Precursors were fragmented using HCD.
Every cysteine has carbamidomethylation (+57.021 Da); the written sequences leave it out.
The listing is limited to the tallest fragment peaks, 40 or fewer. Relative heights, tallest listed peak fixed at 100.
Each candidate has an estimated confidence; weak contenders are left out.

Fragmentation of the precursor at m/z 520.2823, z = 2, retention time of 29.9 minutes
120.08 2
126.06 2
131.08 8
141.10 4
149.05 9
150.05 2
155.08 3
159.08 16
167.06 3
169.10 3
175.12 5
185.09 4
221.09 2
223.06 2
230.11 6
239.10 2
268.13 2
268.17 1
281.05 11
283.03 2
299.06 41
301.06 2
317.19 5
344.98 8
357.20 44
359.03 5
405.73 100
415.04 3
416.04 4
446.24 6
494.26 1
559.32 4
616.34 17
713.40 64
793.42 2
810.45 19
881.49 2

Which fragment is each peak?
mz,ion
175.12,y1
317.19,y3
446.24,y4
559.32,y5
616.34,y6
713.40,y7
357.20,y7(2+)
810.45,y8
405.73,y8(2+)
881.49,y9
159.08,b2
230.11,b3
793.42,y8-NH3
131.08,a2
141.10,AP-CO internal
155.08,PG internal
169.10,AP internal
268.17,PGL internal
494.26,PPGLE internal

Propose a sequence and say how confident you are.
SAAPPGLEAAR - secure, 99%

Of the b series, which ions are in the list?
b2 and b3.

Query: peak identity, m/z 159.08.
Peak at m/z 159.08, assigned b2: the first 2 residues (SA), charge 1+.

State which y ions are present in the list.
y1, y3, y4, y5, y6, y7, y8 and y9.

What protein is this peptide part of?
Mitotic-spindle organizing protein 2A (MZT2A, Q6P582), residues 12 to 22; the same sequence is also encoded elsewhere (other genes: 1).